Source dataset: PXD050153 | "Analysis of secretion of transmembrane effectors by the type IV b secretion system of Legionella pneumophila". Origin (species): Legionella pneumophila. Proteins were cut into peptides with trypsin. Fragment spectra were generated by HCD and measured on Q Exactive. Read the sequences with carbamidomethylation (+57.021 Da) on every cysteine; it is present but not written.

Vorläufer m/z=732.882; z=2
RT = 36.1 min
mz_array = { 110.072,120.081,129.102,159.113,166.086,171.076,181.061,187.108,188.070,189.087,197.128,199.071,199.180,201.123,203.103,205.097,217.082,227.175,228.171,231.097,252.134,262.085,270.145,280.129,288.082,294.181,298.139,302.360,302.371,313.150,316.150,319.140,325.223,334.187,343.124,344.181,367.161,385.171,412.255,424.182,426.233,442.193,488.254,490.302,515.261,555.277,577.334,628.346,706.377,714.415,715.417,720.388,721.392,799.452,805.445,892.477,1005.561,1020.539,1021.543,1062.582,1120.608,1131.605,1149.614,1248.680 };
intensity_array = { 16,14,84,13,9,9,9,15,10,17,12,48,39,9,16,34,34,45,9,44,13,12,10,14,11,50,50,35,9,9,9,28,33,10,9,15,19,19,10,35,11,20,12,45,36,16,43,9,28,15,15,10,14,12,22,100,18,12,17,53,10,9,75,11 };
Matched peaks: y8 at 892.477; y11 at 1149.614; y10 at 1062.582; y2 at 294.181; b3-H2O at 298.139; b2-H2O at 199.071; y4 at 490.302; y5 at 577.334; b2 at 217.082; PVK internal at 325.223; y6 at 706.377; y7 at 805.445; b5-H2O at 442.193; b4-H2O at 385.171; y9 at 1005.561; a2 at 189.087; b6-H2O at 555.277; SV internal at 187.108; imm F at 120.081; SV-CO internal at 159.113; PV internal at 197.128; y12 at 1248.680; SPVK internal at 412.255; LS internal at 201.123; y1 at 166.086; y11-H2O at 1131.605; VK internal at 228.171; b3 at 316.150
Likeliest peptide: ESVSGLSVESPVKF - 0.99
Modifications: none | Calculated mass: 1463.7508 Da | Bond coverage: 11 of 13 | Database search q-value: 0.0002 | Precursor neutral mass: 1463.749 Da | Peptide ends: one end was not made by the enzyme